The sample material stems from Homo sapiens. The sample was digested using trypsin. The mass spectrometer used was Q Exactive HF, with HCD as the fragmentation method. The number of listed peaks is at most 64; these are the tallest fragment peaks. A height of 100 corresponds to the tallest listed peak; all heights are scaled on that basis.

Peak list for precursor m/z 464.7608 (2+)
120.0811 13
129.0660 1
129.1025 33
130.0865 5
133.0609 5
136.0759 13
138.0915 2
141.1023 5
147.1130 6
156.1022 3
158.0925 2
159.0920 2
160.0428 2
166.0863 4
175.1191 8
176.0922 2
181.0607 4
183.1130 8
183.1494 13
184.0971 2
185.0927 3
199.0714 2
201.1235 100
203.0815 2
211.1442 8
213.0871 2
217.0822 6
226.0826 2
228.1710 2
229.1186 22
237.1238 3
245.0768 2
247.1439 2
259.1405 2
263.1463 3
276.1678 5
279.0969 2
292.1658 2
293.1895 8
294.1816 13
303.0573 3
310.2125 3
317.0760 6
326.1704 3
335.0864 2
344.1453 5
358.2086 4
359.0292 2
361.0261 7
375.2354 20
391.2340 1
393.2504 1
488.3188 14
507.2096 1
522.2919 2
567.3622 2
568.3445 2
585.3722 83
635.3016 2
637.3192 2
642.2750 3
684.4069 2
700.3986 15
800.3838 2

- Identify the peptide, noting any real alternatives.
  1. EVPDISIR | fairly high

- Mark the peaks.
  158.09 (y1-NH3); 175.12 (y1); 201.12 (a2); 229.12 (b2); 326.17 (b3); 358.21 (y3-NH3); 375.24 (y3); 391.23 (y7-H2O^2+); 488.32 (y4); 700.40 (y6)